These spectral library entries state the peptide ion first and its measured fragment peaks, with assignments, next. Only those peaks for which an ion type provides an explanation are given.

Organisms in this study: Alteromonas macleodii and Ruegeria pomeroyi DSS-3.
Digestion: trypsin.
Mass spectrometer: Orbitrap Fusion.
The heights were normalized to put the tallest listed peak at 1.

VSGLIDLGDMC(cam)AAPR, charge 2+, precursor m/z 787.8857
175.1187	0.32 = y1
187.1071	0.13 = b2
226.1184	0.55 = b3-H2O
244.1283	0.46 = b3
258.1443	0.36 = internal SGL
272.1689	0.29 = y2
329.2178	0.56 = a4
357.2116	0.24 = b4
371.2281	0.17 = internal SGLI
574.2750	0.15 = y5
705.3156	0.52 = y6
820.3415	0.17 = y7
877.3640	1.00 = y8
990.4477	0.59 = y9
1218.5602	0.66 = y11
Chance of being right: 0.99

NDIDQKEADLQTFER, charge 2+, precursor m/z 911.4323
158.0919	0.04 = y1-NH3
175.1187	0.45 = y1
201.1231	0.03 = internal DI-CO
202.0820	0.18 = a2
229.1180	0.10 = internal DI
230.0767	0.88 = b2
244.0922	0.20 = internal DQ
257.1603	0.03 = internal QK
304.1610	0.06 = y2
315.1663	0.06 = a3
326.1354	0.13 = b3-NH3
343.1601	0.38 = b3
357.1750	0.06 = internal IDQ
372.1880	0.05 = internal DQK
441.1643	0.04 = b4-NH3
451.2314	0.13 = y3
458.1878	0.30 = b4
552.2780	0.24 = y4
618.8129	0.05 = y10^2
619.3107	0.05 = y10^2+i
662.3256	0.04 = y5-H2O
673.8378	0.15 = y11-H2O^2
674.3318	0.29 = y11-NH3^2
680.3341	0.22 = y5
682.8412	0.06 = y11^2
740.3549	0.10 = y12^2
740.8550	0.11 = y12^2+i
793.4197	0.67 = y6
796.8994	0.14 = y13^2
797.3974	0.24 = y13^2+i
825.3737	0.06 = b7-H2O
843.3826	0.06 = b7
902.9211	0.26 = prec-NH3^2
908.4496	0.27 = y7
979.4850	0.70 = y8
1029.4451	0.06 = b9
1090.5186	0.14 = y9-H2O
1108.5243	1.00 = y9
1236.6252	0.51 = y10
1347.6519	0.12 = y11-NH3
1364.6753	0.17 = y11
1479.6924	0.39 = y12
Chance of being right: 0.99